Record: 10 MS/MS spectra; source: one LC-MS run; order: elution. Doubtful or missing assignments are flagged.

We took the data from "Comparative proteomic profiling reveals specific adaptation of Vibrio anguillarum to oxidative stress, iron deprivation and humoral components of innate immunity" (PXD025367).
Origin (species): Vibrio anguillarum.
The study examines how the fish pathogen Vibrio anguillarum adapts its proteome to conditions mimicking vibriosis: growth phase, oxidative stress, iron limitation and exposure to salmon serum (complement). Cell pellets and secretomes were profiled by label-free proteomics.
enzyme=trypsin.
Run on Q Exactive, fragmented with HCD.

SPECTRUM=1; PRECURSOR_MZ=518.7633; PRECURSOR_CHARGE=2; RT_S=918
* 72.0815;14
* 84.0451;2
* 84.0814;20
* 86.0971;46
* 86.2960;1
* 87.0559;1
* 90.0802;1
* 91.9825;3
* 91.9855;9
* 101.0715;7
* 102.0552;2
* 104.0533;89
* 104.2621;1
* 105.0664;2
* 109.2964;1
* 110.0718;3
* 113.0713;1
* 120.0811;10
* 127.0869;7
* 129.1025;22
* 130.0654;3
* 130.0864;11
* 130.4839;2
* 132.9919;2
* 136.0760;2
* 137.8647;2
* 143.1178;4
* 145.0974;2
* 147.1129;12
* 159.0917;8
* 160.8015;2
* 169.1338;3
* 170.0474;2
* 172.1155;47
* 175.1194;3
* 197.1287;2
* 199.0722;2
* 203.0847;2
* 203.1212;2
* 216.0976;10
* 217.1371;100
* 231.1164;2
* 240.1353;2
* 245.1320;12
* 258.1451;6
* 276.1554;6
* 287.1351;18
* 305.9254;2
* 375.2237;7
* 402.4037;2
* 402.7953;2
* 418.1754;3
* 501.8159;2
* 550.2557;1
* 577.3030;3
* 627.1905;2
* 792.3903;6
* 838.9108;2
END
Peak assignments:
| m/z | ion |
|---|---|
| 147.11 | y1 +K |
| 276.16 | y2 +E |
| 375.22 | y3 +V |
| 577.30 | y5 +AM |
| 792.39 | y7 +SQ |
| 245.13 | b2 +ML |
| 129.10 | y1-H2O |
| 130.09 | y1-NH3 |
| 258.15 | y2-H2O |
| 217.14 | a2 |
| 203.08 | int(AM) |
| 203.12 | int(MV-CO) |
| 216.10 | int(SQ) |
| 231.12 | int(MV) |
| 287.14 | int(SQA) |
| 418.18 | int(SQAM) |
| 72.08 | imm V |
| 84.05 | imm E-H2O |
| 84.08 | imm K-NH3 |
| 86.10 | imm L/I |
| 101.07 | imm Q |
| 102.06 | imm E |
| 104.05 | imm M |
Candidate: MLSQAMVEK 65%

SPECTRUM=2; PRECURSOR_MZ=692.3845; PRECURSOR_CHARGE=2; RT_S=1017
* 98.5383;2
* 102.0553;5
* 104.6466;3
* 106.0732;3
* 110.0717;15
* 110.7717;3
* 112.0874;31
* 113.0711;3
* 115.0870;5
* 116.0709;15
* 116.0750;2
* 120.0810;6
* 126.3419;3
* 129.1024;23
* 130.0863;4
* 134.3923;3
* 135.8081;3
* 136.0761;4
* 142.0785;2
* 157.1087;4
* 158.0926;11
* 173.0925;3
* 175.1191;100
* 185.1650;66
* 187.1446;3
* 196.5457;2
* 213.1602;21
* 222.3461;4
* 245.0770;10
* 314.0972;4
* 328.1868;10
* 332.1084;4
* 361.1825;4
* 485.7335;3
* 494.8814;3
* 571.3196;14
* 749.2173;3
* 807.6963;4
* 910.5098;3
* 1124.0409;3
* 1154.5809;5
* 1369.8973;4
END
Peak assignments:
| m/z | ion |
|---|---|
| 175.12 | y1 +R |
| 361.18 | y3 +GE |
| 571.32 | y5 +PL |
| 213.16 | b2 +LV |
| 328.19 | b3 +D |
| 157.11 | y1-H2O |
| 158.09 | y1-NH3 |
| 1154.58 | y10-NH3 |
| 185.17 | a2 |
| 245.08 | int(DE) |
| 314.10 | int(DES-H2O) |
| 332.11 | int(DES) |
| 102.06 | imm E |
| 112.09 | imm R-NH3 |
Candidate: LVDESLRPLGER 85%
Precursor error: +1.9 ppm
Intensity explained: 68%

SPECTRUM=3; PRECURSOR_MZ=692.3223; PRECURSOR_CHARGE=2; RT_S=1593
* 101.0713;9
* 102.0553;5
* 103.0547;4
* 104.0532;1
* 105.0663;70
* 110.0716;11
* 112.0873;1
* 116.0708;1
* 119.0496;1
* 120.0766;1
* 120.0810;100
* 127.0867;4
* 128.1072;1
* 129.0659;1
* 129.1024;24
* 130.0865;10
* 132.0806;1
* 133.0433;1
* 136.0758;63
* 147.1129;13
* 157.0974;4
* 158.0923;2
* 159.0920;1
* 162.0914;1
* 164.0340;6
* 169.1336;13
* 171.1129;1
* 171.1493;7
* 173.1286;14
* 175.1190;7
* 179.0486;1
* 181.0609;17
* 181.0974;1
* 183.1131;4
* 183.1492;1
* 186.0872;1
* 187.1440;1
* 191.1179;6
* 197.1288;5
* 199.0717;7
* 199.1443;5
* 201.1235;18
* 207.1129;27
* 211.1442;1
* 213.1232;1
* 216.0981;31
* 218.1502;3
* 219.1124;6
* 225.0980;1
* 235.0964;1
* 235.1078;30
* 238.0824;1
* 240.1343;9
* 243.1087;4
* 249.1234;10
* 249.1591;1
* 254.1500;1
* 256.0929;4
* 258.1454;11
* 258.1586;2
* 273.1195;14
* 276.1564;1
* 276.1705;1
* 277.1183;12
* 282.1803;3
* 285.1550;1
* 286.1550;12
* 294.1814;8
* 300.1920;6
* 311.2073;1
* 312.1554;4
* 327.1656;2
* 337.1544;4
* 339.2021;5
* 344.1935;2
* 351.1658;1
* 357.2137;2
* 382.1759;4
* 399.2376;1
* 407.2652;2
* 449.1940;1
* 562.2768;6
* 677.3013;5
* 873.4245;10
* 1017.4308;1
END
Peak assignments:
| m/z | ion |
|---|---|
| 175.12 | y1 +R |
| 449.19 | y3 +C[Carbamidomethyl]N |
| 562.28 | y4 +I |
| 677.30 | y5 +D |
| 873.42 | y7 +PV |
| 235.11 | b2 +YA |
| 382.18 | b3 +F |
| 158.09 | y1-NH3 |
| 207.11 | a2 |
| 312.16 | int(PVD) |
| 102.06 | imm E |
| 112.09 | imm R-NH3 |
| 120.08 | imm F |
| 133.04 | imm C(cam) |
| 136.08 | imm Y |
Candidate: YAFEPVDIC[Carbamidomethyl]NR 80%

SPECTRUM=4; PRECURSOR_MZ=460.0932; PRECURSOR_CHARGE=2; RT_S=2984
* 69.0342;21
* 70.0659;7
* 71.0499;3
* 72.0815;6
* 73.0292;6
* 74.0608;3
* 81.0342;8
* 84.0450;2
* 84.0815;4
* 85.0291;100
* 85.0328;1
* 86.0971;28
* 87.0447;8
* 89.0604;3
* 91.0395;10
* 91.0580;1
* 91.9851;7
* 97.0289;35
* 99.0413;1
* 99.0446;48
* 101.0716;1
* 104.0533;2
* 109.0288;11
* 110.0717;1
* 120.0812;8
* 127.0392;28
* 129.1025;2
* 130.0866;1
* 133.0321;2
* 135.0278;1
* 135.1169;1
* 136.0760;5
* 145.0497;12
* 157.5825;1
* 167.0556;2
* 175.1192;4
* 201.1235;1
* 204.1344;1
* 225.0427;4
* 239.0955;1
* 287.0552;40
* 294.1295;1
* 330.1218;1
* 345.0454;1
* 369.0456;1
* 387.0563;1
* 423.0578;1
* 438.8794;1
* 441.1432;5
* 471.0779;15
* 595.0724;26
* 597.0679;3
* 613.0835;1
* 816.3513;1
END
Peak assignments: no assignments
Candidate: no peptide assigned

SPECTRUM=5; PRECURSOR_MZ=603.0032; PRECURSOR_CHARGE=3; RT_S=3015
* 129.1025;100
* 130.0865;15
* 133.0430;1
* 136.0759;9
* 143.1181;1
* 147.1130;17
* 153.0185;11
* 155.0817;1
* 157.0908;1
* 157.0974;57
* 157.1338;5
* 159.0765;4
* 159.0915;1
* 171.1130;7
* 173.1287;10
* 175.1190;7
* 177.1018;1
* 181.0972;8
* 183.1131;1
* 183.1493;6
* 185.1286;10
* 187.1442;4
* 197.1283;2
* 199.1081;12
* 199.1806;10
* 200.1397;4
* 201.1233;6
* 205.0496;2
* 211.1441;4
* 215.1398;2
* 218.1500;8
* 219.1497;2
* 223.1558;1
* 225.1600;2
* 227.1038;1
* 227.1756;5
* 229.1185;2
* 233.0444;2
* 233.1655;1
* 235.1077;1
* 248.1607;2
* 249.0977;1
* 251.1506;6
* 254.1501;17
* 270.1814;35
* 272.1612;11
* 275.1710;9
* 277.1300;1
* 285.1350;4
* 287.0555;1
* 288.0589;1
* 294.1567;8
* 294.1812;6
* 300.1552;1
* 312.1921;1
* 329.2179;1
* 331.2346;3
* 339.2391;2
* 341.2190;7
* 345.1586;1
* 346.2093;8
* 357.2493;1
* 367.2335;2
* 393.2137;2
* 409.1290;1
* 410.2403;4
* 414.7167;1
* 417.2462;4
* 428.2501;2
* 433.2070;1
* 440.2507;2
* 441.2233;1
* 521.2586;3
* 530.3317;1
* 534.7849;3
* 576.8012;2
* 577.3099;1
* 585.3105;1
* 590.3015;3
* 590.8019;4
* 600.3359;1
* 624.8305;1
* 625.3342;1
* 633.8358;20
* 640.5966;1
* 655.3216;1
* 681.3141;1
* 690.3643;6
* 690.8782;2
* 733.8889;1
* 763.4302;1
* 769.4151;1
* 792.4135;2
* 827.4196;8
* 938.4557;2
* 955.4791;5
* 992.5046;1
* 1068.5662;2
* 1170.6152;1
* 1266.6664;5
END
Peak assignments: no assignments
Candidate: no reliable match

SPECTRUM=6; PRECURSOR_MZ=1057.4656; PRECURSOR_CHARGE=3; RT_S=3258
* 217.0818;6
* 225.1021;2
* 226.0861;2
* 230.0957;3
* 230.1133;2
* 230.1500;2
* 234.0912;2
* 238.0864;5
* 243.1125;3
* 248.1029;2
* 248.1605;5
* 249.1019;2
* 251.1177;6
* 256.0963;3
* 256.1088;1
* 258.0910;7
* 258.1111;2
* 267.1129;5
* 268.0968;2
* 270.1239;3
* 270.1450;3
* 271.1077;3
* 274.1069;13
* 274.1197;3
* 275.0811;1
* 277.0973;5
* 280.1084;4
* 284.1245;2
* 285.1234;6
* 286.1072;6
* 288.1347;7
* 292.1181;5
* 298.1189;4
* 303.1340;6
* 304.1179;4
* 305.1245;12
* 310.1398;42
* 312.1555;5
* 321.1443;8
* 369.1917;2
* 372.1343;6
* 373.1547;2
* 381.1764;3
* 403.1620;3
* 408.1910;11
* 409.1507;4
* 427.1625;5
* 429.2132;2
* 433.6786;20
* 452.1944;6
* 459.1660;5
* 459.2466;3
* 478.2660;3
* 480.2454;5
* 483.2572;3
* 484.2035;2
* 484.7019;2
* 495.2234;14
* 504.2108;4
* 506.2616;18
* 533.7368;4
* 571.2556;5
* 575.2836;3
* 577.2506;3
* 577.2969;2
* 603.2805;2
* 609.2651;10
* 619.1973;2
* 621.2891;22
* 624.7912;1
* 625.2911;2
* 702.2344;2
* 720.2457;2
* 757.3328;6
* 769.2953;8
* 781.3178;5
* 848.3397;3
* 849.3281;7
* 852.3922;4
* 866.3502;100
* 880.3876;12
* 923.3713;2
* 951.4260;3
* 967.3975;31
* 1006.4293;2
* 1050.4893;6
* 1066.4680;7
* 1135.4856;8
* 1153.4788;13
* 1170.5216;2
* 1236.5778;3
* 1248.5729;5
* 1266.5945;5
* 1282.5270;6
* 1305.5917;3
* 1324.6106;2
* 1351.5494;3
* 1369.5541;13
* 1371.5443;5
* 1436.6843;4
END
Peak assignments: no assignments
Candidate: unidentified

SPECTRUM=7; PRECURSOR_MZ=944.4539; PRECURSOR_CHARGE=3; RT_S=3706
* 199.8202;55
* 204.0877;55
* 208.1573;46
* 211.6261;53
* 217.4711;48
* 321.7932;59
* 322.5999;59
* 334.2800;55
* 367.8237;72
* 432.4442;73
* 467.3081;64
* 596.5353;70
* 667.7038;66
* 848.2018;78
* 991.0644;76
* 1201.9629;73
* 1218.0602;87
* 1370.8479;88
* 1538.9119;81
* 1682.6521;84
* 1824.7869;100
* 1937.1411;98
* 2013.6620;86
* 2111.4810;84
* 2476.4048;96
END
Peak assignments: no assignments
Candidate: no confident match

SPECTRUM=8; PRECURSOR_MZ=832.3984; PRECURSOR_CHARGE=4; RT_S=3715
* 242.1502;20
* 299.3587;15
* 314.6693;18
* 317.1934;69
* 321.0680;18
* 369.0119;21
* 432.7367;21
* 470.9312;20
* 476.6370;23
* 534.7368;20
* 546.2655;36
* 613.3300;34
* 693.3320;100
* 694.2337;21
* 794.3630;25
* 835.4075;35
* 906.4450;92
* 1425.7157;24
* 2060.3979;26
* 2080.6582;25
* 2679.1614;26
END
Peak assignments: no assignments
Candidate: none found
A peptide near this m/z would explain some peaks: RVEIDESLM[Oxidation]EDDKEMLEDLIAAAFNDAAR/4 at m/z 832.15, with y3 317.19, y5 546.27, b5 613.33, y6 693.33, y8 835.41, y9 906.45

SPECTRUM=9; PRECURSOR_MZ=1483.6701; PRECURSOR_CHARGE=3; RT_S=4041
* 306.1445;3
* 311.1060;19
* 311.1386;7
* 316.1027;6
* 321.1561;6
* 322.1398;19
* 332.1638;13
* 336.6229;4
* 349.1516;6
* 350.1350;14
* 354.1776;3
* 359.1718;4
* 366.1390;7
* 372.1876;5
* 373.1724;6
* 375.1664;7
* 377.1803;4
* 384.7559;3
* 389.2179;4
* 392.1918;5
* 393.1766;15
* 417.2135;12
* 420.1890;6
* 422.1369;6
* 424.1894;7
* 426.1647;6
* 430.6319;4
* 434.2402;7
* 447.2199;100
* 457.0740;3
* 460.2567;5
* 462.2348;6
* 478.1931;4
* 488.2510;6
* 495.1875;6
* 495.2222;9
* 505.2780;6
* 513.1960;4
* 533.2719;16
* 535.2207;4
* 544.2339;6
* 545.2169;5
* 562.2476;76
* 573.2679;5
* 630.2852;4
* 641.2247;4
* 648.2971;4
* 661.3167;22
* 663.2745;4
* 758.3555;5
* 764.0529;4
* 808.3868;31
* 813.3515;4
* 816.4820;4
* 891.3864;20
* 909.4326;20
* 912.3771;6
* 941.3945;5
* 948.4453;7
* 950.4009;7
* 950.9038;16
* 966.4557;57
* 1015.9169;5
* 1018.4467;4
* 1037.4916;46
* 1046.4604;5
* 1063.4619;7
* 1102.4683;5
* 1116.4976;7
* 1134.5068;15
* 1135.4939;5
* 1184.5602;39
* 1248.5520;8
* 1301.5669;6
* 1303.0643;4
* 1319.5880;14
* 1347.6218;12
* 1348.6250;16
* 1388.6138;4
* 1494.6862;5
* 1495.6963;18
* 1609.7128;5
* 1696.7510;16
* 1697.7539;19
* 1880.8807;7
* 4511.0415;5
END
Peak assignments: no assignments
Candidate: no peptide assigned

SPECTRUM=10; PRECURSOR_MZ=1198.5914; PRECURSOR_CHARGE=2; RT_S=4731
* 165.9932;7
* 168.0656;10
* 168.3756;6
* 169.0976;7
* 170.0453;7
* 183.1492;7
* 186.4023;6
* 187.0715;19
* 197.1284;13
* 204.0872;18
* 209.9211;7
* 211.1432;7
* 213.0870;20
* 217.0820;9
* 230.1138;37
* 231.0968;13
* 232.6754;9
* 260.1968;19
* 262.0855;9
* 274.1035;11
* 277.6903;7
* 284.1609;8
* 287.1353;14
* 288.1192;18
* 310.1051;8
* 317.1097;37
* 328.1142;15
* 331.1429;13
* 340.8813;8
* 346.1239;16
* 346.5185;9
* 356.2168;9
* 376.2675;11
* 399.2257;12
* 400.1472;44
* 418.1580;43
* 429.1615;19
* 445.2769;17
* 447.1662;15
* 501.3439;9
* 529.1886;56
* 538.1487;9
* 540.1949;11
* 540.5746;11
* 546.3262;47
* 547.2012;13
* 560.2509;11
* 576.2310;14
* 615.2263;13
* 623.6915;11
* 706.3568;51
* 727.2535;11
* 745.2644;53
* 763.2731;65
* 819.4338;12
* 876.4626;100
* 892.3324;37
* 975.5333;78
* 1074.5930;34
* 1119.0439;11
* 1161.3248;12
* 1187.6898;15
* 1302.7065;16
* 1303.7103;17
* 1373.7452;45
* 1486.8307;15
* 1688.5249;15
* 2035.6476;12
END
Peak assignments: no assignments
Candidate: no peptide assigned